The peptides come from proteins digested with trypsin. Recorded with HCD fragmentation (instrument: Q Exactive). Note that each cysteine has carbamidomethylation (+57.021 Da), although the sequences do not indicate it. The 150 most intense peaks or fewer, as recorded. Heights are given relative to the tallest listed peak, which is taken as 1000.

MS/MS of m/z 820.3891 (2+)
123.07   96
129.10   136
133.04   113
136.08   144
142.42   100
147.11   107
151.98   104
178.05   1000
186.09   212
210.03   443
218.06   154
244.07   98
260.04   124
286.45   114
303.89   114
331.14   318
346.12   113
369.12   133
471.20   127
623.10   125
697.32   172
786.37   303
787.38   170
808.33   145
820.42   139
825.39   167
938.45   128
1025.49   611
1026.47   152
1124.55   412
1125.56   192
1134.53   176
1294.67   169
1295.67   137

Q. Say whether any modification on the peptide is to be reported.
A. No, there is none to report.

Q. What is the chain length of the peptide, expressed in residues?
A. 15 residues long.

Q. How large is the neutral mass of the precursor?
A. 1638.764 Da. Working: subtract the proton mass 1.00728 from the m/z, then multiply by 2.

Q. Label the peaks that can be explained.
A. 147.11 = y1; 697.32 = y6; 825.39 = y7; 938.45 = y8; 1025.49 = y9; 1124.55 = y10; 1294.67 = y12; 186.09 = b2; 346.12 = b3; 129.10 = y1-H2O; 808.33 = y7-NH3; 331.14 = internal CGI; 133.04 = C(cam) immonium; 136.08 = Y immonium; 1125.56 = y10+i; 1295.67 = y12+i

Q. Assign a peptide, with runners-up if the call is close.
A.
1. GQCGIVSLQGNEYSK, high

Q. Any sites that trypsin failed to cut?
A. No, none.

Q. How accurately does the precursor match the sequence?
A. Since the calculated m/z is 820.3909, the error works out to -2.1 ppm.

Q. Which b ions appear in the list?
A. b2 and b3.

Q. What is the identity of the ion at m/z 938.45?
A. m/z 938.45, ion y8, the last 8 residues (LQGNEYSK), charge 1+.